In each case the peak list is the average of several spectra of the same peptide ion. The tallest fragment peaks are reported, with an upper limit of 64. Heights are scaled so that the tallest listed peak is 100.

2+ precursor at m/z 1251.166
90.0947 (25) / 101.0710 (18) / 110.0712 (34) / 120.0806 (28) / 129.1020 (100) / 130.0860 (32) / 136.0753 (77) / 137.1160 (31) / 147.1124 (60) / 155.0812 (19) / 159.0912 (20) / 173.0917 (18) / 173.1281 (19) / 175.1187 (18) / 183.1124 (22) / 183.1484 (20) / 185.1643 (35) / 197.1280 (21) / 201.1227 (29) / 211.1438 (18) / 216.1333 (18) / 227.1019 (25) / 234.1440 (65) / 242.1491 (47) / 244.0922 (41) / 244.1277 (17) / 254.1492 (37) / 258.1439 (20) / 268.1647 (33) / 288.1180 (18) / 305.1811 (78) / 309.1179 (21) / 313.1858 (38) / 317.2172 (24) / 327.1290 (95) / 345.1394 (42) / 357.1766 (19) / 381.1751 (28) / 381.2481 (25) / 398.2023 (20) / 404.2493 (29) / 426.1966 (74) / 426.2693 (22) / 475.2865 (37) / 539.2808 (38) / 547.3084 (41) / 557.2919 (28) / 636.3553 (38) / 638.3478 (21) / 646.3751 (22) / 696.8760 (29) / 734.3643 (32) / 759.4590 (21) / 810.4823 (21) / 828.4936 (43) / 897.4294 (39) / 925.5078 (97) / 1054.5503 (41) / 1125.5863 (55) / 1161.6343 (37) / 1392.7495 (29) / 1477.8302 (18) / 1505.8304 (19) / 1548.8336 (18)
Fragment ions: 101.0710: a2, 129.1020: y1-H2O, 130.0860: y1-NH3, 136.0753: imm(Y), 147.1124: y1, 183.1484: internal-PL-CO, 211.1438: internal-PL, 216.1333: y2-H2O, 234.1440: y2, 242.1491: b3, 258.1439: internal-VAS, 268.1647: internal-PLG, 305.1811: y3, 313.1858: b4, 357.1766: internal-DAVA, 381.2481: internal-PLGI, 404.2493: y4, 426.2693: b5, 475.2865: y5, 696.8760: b14^2, 734.3643: y8, 810.4823: b8, 897.4294: y9, 925.5078: b9, 1054.5503: b10, 1125.5863: b11, 1392.7495: b14, 1477.8302: a15, 1505.8304: b15
Best hit: GALALVERN(deam)EAPLGIVYGSDAVASK (99%)
Mods: deamidation on N9; Elemental formula: C110H181N29O37; Monoisotopic mass: 2500.3173 Da; Bonds covered: 16 of 24; Residues whose order the peaks leave open: G1-L3, V6-R8, P12-G14, G18-D20

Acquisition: In terms of species, the sample is from Escherichia coli. The fragments were produced by HCD.